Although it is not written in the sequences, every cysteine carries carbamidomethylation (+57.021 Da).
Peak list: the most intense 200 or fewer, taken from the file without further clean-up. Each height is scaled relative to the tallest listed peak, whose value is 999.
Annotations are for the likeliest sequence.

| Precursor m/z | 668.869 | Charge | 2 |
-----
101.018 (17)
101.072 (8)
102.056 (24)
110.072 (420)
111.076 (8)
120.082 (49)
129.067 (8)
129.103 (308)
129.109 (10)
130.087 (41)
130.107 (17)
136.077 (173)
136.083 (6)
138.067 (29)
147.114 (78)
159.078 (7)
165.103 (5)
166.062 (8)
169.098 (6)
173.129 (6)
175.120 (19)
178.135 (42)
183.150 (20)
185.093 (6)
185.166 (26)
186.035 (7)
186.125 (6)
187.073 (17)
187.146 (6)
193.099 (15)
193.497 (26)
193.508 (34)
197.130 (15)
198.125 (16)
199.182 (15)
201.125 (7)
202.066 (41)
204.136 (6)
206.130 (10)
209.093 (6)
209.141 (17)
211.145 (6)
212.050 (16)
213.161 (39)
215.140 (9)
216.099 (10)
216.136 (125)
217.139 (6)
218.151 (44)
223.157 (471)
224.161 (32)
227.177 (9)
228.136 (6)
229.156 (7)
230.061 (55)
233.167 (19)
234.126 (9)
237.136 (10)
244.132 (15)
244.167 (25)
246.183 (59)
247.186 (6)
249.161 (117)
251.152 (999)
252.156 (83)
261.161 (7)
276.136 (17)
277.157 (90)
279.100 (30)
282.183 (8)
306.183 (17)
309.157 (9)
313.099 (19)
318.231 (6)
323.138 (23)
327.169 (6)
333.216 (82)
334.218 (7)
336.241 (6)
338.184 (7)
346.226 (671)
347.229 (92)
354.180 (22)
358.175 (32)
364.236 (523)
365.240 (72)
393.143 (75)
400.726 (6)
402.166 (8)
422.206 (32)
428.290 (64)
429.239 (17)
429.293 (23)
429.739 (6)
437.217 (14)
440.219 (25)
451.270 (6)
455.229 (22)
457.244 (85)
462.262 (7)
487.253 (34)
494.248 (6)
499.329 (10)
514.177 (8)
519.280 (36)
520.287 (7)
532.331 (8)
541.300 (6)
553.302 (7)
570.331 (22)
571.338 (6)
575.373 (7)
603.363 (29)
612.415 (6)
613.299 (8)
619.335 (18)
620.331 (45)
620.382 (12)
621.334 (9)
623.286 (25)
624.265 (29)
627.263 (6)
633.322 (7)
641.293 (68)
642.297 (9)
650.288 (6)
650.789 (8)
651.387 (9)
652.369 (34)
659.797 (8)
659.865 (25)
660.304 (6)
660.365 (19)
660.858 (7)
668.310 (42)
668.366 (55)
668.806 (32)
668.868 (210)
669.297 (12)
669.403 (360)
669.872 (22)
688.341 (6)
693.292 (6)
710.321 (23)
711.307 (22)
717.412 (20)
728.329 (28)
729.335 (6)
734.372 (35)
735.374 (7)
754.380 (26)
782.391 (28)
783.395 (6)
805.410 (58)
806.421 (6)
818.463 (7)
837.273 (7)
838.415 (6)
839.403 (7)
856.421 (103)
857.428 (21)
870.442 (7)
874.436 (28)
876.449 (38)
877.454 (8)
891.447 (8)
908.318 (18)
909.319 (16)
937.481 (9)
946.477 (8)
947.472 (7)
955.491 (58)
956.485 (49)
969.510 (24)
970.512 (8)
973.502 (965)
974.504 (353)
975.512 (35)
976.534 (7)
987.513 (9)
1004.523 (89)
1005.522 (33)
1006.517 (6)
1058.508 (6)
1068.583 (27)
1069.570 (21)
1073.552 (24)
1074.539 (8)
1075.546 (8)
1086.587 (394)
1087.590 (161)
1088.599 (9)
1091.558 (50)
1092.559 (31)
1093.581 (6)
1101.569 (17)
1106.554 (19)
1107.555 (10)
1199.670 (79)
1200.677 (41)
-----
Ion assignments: y2 +KV = 246.183, y3 +S = 333.216, y4 +E = 462.262, y5 +G = 519.280, y6 +T = 620.331, y7 +N = 734.372, y8 +A = 805.410, y9 +A = 876.449, y10 +P = 973.502, y10^2+ = 487.253, y11 +I = 1086.587, y12 +L = 1199.670, b2 +HL = 251.152, b3 +I = 364.236, b5 +PA = 532.331, b6 +A = 603.363, b7 +N = 717.412, b8 +T = 818.463, b10 +GE = 1004.523, b11 +S = 1091.558, y2-17 = 229.156, y10-18 = 955.491, y11-18 = 1068.583, y11-17 = 1069.570, b3-18 = 346.226, b8-18^2+ = 400.726, b9-18^2+ = 429.239, b10-17^2+ = 494.248, b11-18 = 1073.552, a2 = 223.157, a3 = 336.241, a6 = 575.373, a10 = 976.534, parent-18^2+ = 659.865, parent^2+ = 668.868, int(TG) = 159.078, int(PA) = 169.098, int(IP-28) = 183.150, int(GE) = 187.073, int(SK-18) = 198.125, int(LI-28) = 199.182, int(IP) = 211.145, int(NT) = 216.099, int(SK) = 216.136, int(LI) = 227.177, int(IPA) = 282.183, int(PAAN) = 354.180, int(AANT) = 358.175, int(NTGE) = 402.166, int(PAANT) = 455.229, imm(E) = 102.056, imm(H) = 110.072, imm(H) isotope = 111.076, int(SK) isotope = 217.139, a2 isotope = 224.161, y2 isotope = 247.186, b2 isotope = 252.156, y3 isotope = 334.218, b3-18 isotope = 347.229, b3 isotope = 365.240, b9-18^2+ isotope = 429.739, y5 isotope = 520.287, y6 isotope = 621.334, parent-18^2+ isotope = 660.365, y7 isotope = 735.374, y9 isotope = 877.454, y10 isotope = 974.504, y10 2nd isotope = 975.512, b10 isotope = 1005.522, b10 2nd isotope = 1006.517, y11 isotope = 1087.590, y11 2nd isotope = 1088.599, b11 isotope = 1092.559, y12 isotope = 1200.677
Likeliest peptide: HLIPAANTGESKV - 99%
Elemental formula: C58H97N17O19
Theoretical neutral mass: 1335.7147 Da
Share of listed intensity explained: 67%
Backbone bonds with an ion: 11 of 12
Species: Homo sapiens
Residues whose order the peaks leave open: K12-V13

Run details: The sample originates from Homo sapiens. Experimental condition: material: saliva; clinical group: healthy; fraction: 2. Peptides were fragmented with HCD.